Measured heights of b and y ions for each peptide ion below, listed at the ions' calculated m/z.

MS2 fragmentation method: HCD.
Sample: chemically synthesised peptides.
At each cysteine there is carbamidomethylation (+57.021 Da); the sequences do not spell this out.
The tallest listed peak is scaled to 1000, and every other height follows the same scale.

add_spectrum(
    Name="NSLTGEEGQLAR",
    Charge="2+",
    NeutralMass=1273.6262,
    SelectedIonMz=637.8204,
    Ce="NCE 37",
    data=[
    (175.119, 186, "y1"),
    (202.082, 337, "b2"),
    (246.156, 78, "y2"),
    (315.166, 260, "b3"),
    (359.240, 71, "y3"),
    (416.214, 33, "b4"),
    (487.299, 36, "y4"),
    (544.320, 392, "y5"),
    (673.363, 338, "y6"),
    (802.405, 153, "y7"),
    (859.427, 814, "y8"),
    (960.474, 1000, "y9"),
    (1073.559, 183, "y10"),
    (1160.591, 14, "y11")
]
)

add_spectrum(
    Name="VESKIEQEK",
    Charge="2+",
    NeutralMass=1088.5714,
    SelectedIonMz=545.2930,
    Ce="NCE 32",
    data=[
    (147.113, 600, "y1"),
    (229.118, 568, "b2"),
    (276.155, 98, "y2"),
    (316.150, 97, "b3"),
    (387.721, 95, "y6 2+"),
    (404.214, 98, "y3"),
    (431.237, 767, "y7 2+"),
    (495.759, 311, "y8 2+"),
    (533.257, 329, "y4"),
    (557.329, 61, "b5"),
    (646.341, 607, "y5"),
    (774.436, 212, "y6"),
    (814.430, 86, "b7"),
    (861.468, 1000, "y7"),
    (943.473, 91, "b8"),
    (990.510, 258, "y8")
]
)

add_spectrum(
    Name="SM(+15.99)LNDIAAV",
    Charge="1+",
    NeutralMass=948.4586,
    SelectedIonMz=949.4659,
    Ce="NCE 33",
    data=[
    (235.075, 1000, "b2"),
    (348.159, 421, "b3"),
    (462.202, 158, "b4"),
    (577.229, 650, "b5"),
    (690.313, 61, "b6")
]
)

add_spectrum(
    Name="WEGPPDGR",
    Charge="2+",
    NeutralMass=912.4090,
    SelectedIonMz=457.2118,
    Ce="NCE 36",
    data=[
    (175.119, 634, "y1"),
    (232.140, 857, "y2"),
    (271.140, 78, "y5 2+"),
    (316.129, 27, "b2"),
    (347.167, 107, "y3"),
    (444.220, 216, "y4"),
    (541.273, 266, "y5"),
    (598.294, 1000, "y6"),
    (727.337, 359, "y7")
]
)

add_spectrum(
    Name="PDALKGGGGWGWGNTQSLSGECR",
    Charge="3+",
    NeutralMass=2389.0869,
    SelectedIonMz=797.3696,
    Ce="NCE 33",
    data=[
    (175.119, 144, "y1"),
    (213.087, 244, "b2"),
    (284.124, 471, "b3"),
    (335.150, 326, "y2"),
    (397.208, 223, "b4"),
    (464.192, 56, "y3"),
    (498.749, 70, "b11 2+"),
    (521.214, 390, "y4"),
    (525.303, 78, "b5"),
    (582.325, 67, "b6"),
    (591.788, 73, "b12 2+"),
    (608.246, 810, "y5"),
    (639.346, 39, "b7"),
    (721.330, 433, "y6"),
    (727.844, 73, "b15 2+"),
    (753.389, 95, "b9"),
    (808.362, 1000, "y7"),
    (936.420, 420, "y8"),
    (939.468, 174, "b10"),
    (996.490, 384, "b11"),
    (1037.468, 341, "y9"),
    (1151.511, 144, "y10"),
    (1182.569, 96, "b12"),
    (1208.532, 338, "y11"),
    (1239.591, 57, "b13"),
    (1353.633, 62, "b14"),
    (1394.612, 33, "y12"),
    (1451.633, 37, "y13")
]
)